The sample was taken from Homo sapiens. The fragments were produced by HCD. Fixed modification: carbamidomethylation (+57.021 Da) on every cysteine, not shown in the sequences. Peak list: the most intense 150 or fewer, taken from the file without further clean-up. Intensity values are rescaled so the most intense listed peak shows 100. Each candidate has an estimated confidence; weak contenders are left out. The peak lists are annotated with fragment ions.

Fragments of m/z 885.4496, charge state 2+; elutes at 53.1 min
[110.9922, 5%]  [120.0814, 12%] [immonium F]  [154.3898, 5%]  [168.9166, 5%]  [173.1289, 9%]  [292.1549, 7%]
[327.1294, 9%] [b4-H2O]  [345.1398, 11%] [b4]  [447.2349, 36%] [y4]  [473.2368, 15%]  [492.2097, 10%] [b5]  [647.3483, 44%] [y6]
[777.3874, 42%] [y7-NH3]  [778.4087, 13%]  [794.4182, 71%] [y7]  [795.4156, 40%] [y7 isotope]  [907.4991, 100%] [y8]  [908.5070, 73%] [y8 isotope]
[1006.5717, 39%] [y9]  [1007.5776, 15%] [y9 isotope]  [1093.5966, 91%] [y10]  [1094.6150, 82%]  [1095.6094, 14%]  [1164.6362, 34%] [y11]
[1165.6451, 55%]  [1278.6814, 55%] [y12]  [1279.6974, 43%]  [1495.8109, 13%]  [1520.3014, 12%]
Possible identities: {"AGDTFNASVIFSLSQGR": "firm"}
Mods: none; Calculated monoisotopic mass: 1768.8744 Da; Precursor mass error: +5.8 ppm; Bond coverage: 9 of 16; Protein's organism: Homo sapiens; Precursor neutral mass: 1768.885 Da; Order taken from the database: A1-T4, S12-L13, S14-R17